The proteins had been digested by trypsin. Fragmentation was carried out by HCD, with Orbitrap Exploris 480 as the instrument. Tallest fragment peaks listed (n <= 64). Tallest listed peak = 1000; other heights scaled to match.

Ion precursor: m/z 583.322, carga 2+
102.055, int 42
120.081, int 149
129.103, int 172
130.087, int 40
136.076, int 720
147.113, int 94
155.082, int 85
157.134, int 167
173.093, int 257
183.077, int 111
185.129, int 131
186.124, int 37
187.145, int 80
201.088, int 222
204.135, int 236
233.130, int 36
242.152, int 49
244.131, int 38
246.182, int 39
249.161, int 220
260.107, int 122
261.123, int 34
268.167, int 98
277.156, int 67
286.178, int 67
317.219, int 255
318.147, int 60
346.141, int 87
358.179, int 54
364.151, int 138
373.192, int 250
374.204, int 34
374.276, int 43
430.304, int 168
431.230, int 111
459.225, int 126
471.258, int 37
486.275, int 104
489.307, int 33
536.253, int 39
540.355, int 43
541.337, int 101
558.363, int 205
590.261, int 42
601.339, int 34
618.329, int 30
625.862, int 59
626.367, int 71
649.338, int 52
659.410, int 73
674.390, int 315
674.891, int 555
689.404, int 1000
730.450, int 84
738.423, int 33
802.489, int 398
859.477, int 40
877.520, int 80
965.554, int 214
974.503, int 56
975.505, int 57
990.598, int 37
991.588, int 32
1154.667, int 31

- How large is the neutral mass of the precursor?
  Using (m/z − 1.00728) × 2, the mass is 1164.629 Da.

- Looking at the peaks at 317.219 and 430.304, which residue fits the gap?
  Here the gap is 113.085, a match for leucine or isoleucine (L/I) with its residue mass of 113.084.

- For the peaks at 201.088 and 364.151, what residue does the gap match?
  Difference 163.063, in line with tyrosine (Y) (residue mass 163.063).

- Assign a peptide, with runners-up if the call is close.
  EAYIMQILGK (confidence 0.99)

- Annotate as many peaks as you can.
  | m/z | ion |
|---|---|
| 102.055 | a1 |
| 129.103 | y1-H2O |
| 130.087 | y1-NH3 |
| 136.076 | immonium Y |
| 147.113 | y1 |
| 173.093 | a2 |
| 183.077 | b2-H2O |
| 186.124 | y2-H2O |
| 201.088 | b2 |
| 204.135 | y2 |
| 242.152 | int. QI |
| 249.161 | int. YI-CO |
| 260.107 | int. MQ |
| 277.156 | int. YI |
| 317.219 | y3 |
| 346.141 | b3-H2O |
| 364.151 | b3 |
| 373.192 | int. IMQ |
| 430.304 | y4 |
| 459.225 | b4-H2O |
| 486.275 | int. IMQI |
| 536.253 | int. YIMQ |
| 541.337 | y5-NH3 |
| 558.363 | y5 |
| 590.261 | b5-H2O |
| 689.404 | y6 |
| 802.489 | y7 |
| 965.554 | y8 |
Likely also present: LATLPPYLFAGIDKVK (3+, m/z 582.68): b2 185.129, y2 246.182, b3 286.178, y3 374.276, y4 489.307, y6 659.410, y7 730.450, y8 877.520, y9 990.598